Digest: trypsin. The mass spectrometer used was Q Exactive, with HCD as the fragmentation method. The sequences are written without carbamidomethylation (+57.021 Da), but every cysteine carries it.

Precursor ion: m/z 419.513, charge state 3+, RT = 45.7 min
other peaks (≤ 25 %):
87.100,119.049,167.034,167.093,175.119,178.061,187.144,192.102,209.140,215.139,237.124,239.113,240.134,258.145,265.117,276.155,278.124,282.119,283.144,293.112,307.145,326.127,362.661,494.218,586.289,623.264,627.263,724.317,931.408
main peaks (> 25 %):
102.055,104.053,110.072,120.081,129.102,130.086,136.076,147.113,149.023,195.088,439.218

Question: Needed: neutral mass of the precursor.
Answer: It comes to 1255.517 Da, via (m/z − 1.00728) × 3.

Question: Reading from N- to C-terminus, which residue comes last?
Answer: The residue is lysine (K).

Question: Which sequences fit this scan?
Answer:
1. MGHSEEFYEK	0.99

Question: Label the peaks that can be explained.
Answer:
m/z 136.076: imm Y
m/z 120.081: imm F
m/z 104.053: imm M
m/z 102.055: imm E
m/z 129.102: y1-H2O
m/z 110.072: imm H
m/z 147.113: y1
m/z 195.088: internal GH
m/z 130.086: y1-NH3
m/z 439.218: y3
m/z 258.145: y2-H2O
m/z 276.155: y2
m/z 167.093: internal GH-CO
m/z 586.289: y4
m/z 931.408: y7
m/z 265.117: internal YE-CO
m/z 293.112: internal YE
m/z 326.127: b3
m/z 282.119: internal GHS

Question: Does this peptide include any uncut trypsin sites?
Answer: Missed cleavages: none.

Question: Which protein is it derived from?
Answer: Ribosomal protein l7/l12-like protein (LtaPh_1401400, A0A640KCL6, Leishmania tarentolae), residues 58 to 67.

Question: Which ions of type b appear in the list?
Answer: b3.

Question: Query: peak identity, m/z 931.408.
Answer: Identity of m/z 931.408: y7 - the last 7 residues (SEEFYEK), charge 1+.